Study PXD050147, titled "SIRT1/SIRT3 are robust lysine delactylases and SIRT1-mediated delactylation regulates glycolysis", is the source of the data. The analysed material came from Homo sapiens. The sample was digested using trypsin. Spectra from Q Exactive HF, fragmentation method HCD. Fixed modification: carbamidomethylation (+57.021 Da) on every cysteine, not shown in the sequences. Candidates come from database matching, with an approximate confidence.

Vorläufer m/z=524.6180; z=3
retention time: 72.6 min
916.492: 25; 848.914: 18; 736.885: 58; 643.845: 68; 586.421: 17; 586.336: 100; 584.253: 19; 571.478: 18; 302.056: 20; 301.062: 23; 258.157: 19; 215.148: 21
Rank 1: VWDVRPFAPK(lac)ER
Confidence in the match: 0.30
Observed mass: 1570.832 Da
Matched peaks: 258.157 a2, 586.336 y9++, 643.845 y10++, 736.885 y11++, 916.492 y7